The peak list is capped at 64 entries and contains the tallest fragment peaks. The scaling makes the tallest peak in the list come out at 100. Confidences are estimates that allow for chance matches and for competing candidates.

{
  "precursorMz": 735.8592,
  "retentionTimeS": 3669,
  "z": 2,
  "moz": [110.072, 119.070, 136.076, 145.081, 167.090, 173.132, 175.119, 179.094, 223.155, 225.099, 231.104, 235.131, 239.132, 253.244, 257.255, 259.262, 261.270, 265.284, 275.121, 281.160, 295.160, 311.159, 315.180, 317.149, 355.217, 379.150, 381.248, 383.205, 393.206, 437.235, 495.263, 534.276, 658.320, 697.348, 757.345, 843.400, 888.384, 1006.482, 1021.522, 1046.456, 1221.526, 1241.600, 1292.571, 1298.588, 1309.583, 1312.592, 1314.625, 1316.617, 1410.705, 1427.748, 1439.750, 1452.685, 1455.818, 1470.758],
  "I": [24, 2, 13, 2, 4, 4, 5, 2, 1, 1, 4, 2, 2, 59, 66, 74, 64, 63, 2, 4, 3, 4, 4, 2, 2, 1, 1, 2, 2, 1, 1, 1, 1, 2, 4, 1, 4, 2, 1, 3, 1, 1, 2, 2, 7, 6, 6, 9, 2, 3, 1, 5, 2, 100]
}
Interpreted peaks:
- 175.119: y1
- 843.400: y7
- 1006.482: y8
- 757.345: b3
- 888.384: b4
- 1046.456: b6
- 495.263: y4-NH3
- 697.348: y6-NH3
- 110.072: imm. H
- 136.076: imm. Y
Match: (+304.21)-C(+57.02)YEMASHLR
Certainty: 0.90
Theoretical neutral mass: 1469.7080 Da
Precursor error: -2.8 ppm
Bonds covered: 6 of 8
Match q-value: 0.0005
Order taken from the database: A5-S6, H7-L8

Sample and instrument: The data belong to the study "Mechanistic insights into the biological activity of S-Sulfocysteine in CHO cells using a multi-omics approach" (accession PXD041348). Species sampled: Cricetulus griseus. Conditions of this sample: run type: fraction series; strain: CHO-K1 GS; material: cells; extract: tryptic peptides, high pH reversed-phase fraction; fraction: fraction 2. The sample was digested using trypsin. Recorded on timsTOF Pro.